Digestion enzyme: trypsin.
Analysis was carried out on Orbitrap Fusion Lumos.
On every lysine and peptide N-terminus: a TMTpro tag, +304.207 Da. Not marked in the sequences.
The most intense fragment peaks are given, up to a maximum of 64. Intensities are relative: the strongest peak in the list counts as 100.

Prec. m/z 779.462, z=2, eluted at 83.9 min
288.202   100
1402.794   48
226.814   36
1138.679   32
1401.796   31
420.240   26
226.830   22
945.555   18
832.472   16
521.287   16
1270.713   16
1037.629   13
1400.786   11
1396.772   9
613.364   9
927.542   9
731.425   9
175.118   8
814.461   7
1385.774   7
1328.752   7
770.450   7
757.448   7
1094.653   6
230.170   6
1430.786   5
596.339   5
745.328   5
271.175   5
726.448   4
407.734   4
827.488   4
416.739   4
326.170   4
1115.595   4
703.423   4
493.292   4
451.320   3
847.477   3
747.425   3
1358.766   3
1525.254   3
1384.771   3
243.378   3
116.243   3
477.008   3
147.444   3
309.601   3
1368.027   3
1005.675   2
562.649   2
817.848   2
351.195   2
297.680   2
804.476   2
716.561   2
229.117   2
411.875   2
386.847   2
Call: DTPLTLPLDIR (confident)
Modifications: only the fixed ones
Molecular formula: C64[13C]7H121N15[15N]2O21
Monoisotopic mass: 1556.9098 Da
Cleavages seen: 7 of 10
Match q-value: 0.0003
Precursor neutral mass: 1556.909 Da
Order not fixed by the main ion series: P3-L4, P7-D9
Annotation: 175.118 [y1+] | 229.117 [internal LD] | 271.175 [y2-NH3+] | 288.202 [y2+] | 326.170 [internal PLD] | 420.240 [b1+] | 493.292 [a2+] | 521.287 [b2+] | 596.339 [y5-NH3+] | 613.364 [y5+] | 726.448 [y6+] | 731.425 [b4+] | 770.450 [precursor-H2O++] | 804.476 [a5+] | 814.461 [b5-H2O+] | 827.488 [y7+] | 832.472 [b5+] | 927.542 [b6-H2O+] | 945.555 [b6+] | 1037.629 [y9+] | 1138.679 [y10+] | 1270.713 [b9+]